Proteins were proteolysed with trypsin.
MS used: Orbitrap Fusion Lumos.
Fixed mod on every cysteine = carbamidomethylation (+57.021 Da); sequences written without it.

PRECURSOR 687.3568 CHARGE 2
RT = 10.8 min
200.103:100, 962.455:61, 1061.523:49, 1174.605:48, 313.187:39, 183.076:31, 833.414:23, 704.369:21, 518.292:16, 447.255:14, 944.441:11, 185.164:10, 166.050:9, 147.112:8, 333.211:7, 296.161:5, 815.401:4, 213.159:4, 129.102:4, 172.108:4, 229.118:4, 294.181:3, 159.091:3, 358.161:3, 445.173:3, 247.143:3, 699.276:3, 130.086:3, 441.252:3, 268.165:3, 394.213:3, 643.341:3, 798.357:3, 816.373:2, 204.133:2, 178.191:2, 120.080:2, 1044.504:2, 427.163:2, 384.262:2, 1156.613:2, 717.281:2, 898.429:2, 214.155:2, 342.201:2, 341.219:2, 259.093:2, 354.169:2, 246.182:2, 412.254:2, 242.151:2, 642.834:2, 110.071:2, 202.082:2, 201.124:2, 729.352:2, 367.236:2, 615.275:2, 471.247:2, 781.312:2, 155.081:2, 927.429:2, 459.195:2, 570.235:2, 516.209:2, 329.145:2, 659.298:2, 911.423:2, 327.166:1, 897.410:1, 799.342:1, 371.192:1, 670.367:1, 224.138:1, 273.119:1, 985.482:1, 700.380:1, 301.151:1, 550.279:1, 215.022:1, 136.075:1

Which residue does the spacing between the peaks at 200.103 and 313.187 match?
Taking the difference yields 113.084, in agreement with leucine or isoleucine (L/I), residue mass 113.084.

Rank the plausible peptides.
{"AQLVEEWANSVK": "99%"}

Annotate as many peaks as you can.
129.102 y1-H2O, 130.086 y1-NH3, 147.112 y1, 159.091 W immonium, 172.108 a2, 183.076 b2-NH3, 185.164 int(LV-CO), 200.103 b2, 201.124 int(VE-CO), 202.082 int(NS), 213.159 int(LV), 214.155 int(QL-CO), 229.118 int(VE), 242.151 int(QL), 246.182 y2, 259.093 int(EE), 273.119 int(ANS), 296.161 b3-NH3, 301.151 int(NSV), 313.187 b3, 333.211 y3, 341.219 int(QLV), 342.201 int(LVE), 358.161 int(VEE), 384.262 a4, 412.254 b4, 427.163 int(EEW-H2O), 445.173 int(EEW), 447.255 y4, 459.195 int(WANS), 471.247 int(LVEE), 516.209 int(EEWA), 518.292 y5, 642.834 y11-H2O 2+, 643.341 y11-H2O 2+ isotope, 704.369 y6, 815.401 y7-H2O, 833.414 y7, 944.441 y8-H2O, 962.455 y8, 1044.504 y9-NH3, 1061.523 y9, 1174.605 y10